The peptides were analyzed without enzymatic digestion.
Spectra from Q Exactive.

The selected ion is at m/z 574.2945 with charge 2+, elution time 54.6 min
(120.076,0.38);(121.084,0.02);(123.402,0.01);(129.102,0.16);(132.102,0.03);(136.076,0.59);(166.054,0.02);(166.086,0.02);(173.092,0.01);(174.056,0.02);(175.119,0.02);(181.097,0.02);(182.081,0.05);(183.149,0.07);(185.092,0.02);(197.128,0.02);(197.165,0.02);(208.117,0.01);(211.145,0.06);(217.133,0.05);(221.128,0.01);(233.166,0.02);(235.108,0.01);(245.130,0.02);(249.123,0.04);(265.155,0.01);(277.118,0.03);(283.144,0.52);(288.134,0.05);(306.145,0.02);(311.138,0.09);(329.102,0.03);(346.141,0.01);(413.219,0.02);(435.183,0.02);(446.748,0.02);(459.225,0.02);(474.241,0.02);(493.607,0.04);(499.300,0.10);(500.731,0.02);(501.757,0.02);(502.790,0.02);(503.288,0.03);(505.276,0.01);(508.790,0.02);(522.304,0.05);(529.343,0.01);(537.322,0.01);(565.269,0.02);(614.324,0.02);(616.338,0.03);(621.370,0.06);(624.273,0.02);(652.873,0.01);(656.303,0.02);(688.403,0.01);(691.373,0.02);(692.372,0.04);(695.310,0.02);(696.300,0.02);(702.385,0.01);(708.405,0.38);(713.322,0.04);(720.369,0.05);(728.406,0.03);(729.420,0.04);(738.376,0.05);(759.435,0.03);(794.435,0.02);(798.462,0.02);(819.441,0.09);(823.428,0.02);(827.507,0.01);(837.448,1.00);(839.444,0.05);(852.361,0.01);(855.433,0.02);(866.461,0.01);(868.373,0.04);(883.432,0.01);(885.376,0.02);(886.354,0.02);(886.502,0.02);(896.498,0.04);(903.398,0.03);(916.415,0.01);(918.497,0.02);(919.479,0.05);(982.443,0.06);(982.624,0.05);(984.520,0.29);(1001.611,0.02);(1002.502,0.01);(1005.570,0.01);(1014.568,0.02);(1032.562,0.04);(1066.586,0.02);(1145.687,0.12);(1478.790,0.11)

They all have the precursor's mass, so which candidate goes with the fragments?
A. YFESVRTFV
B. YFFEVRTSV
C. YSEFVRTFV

Chosen: A (YFESVRTFV). b and y ions that find a matching peak: 8 for A, 3 for B and 5 for C.

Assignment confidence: secure
Assignments: 136.076 [imm. Y] | 221.128 [internal TF-CO] | 249.123 [internal TF] | 265.155 [y2+] | 277.118 [internal FE] | 283.144 [a2+] | 311.138 [b2+] | 505.276 [y4-NH3+] | 522.304 [y4+] | 621.370 [y5+] | 691.373 [y6-NH3+] | 708.405 [y6+] | 819.441 [y7-H2O+] | 837.448 [y7+] | 855.433 [a7+] | 883.432 [b7+] | 984.520 [y8+]